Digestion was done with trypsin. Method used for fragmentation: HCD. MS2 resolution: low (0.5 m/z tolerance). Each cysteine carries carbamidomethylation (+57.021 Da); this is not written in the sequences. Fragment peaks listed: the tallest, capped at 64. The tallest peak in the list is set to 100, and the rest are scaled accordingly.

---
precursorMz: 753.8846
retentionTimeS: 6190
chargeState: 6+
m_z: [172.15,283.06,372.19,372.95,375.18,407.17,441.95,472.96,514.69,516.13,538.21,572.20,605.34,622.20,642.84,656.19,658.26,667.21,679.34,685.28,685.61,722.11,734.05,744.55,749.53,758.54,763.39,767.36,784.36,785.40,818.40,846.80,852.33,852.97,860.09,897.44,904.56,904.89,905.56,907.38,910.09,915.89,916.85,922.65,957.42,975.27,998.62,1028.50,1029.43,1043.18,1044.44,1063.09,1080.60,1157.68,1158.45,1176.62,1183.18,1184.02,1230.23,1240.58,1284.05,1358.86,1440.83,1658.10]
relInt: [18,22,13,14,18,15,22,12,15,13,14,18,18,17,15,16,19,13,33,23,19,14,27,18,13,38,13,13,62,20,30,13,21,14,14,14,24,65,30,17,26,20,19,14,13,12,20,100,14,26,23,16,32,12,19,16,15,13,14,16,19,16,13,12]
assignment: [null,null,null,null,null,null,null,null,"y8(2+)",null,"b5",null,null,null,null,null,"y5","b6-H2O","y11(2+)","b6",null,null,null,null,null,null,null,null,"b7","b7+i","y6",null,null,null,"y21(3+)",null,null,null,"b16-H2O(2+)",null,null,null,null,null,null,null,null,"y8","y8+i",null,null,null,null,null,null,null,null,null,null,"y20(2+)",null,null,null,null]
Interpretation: LHTDAFVPGQPFELQFLVLENEYQVFVNSKPICQFAHR, probability 90%
Modified residues: only the fixed ones; Precursor mass error: +0.2 ppm; Matched intensity: 30%; Bonds covered: 9 of 37; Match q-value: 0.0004